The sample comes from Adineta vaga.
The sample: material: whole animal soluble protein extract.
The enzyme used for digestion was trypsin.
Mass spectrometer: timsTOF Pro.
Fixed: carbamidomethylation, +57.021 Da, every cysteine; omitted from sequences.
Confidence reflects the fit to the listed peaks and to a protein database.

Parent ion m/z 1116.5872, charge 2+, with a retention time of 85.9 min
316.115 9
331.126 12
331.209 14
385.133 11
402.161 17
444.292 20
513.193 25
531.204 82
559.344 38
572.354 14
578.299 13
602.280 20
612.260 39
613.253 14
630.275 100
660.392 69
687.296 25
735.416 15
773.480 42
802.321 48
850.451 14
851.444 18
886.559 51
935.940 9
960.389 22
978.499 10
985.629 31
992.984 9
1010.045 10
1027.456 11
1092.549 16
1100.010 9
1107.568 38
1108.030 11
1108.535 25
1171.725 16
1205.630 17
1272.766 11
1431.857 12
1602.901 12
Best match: SQDAEVGDGTTSVVLLTGEILK
Assignment confidence: 99%
Theoretical neutral mass: 2231.1533 Da
Intensity explained: 75%
Observed mass: 2231.160 Da
Fragment ions:
316.115,int(DAE)
331.126,b3
385.133,b4-17
402.161,b4
513.193,b5-18
531.204,b5
559.344,y5
602.280,a6
612.260,b6-18
613.253,b6-17
630.275,b6
660.392,y6
687.296,b7
773.480,y7
802.321,b8
886.559,y8
960.389,b10
985.629,y9
1107.568,p-18^2
1171.725,y11
1272.766,y12
1602.901,y16